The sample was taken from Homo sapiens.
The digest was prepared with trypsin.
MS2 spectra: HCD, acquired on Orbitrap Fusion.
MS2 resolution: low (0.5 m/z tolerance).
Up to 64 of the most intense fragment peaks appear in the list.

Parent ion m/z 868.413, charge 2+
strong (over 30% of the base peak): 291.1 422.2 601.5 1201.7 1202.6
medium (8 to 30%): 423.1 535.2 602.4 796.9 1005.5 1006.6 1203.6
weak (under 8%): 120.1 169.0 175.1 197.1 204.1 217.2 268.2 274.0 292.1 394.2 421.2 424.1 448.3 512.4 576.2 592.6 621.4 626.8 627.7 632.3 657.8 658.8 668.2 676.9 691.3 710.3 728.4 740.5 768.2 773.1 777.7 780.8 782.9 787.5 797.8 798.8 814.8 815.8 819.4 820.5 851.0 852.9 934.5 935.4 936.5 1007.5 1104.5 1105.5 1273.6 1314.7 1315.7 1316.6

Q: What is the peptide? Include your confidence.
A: {"(fo)-YVMLPVADQDQC(cam)IR": 0.85, "something unlisted": 0.15}

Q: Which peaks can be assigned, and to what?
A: 175.1 = y1; 291.1 = b2; 394.2 = a3; 422.2 = b3; 423.1 = b3 13C; 448.3 = y3; 535.2 = b4; 576.2 = y4; 601.5 = y10^2+; 632.3 = b5; 691.3 = y5; 819.4 = y6; 934.5 = y7; 935.4 = y7 13C; 1005.5 = y8; 1006.6 = y8 13C; 1104.5 = y9; 1105.5 = y9 13C; 1201.7 = y10; 1202.6 = y10 13C; 1314.7 = y11